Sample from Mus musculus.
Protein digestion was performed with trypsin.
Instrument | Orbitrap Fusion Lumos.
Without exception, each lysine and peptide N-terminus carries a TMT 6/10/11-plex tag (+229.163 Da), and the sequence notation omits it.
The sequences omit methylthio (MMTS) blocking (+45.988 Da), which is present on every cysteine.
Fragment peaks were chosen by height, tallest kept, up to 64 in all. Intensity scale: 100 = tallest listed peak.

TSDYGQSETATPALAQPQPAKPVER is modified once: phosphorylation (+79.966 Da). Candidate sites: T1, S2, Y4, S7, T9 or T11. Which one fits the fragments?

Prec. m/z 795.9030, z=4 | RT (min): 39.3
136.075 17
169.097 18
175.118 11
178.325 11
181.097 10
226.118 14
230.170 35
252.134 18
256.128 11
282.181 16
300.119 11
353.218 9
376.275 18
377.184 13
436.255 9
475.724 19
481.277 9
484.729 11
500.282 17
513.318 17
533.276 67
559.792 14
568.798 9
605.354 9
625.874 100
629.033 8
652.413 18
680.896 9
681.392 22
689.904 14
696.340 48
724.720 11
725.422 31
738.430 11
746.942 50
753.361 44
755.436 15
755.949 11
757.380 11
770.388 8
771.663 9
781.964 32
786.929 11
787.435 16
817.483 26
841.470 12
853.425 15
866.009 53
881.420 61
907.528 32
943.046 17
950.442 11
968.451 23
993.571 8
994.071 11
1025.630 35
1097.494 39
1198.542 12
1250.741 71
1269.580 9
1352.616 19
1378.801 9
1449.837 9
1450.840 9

A modification at T11 accounts for b9 at 1198.542 and b10 at 1269.580, whereas one at T9 does not. When tested against b7 at 968.451, b8 at 1097.494 and b9 at 1198.542, the placement at T11 holds and the placement at S7 does not. It is T11, and not Y4, that fits b4 at 696.340, b5 at 753.361 and b6 at 881.420. The modification is assigned to T11: TSDYGQSETAT[Phospho]PALAQPQPAKPVER.

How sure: 99%
Annotation: 136.075 is imm. Y, 169.097 is PA internal, 175.118 is y1, 226.118 is QP internal, 230.170 is intact tag, 282.181 is PAL internal, 353.218 is PALA internal, 481.277 is PALAQ internal, 500.282 is y4, 513.318 is y7++, 533.276 is b3, 625.874 is y9++, 680.896 is y10-H2O++, 681.392 is y10-NH3++, 689.904 is y10++, 696.340 is b4, 725.422 is y11++, 753.361 is b5, 781.964 is y12++, 817.483 is y13++, 853.425 is a6, 866.009 is y14++, 881.420 is b6, 907.528 is y15-H3PO4++, 943.046 is y16-H3PO4++, 950.442 is b7-H2O, 968.451 is b7, 993.571 is y17-H3PO4++, 994.071 is y17-H3PO4++ 13C, 1025.630 is y7, 1097.494 is b8, 1198.542 is b9, 1250.741 is y9, 1269.580 is b10, 1352.616 is b11-H3PO4, 1378.801 is y10, 1449.837 is y11, 1450.840 is y11 13C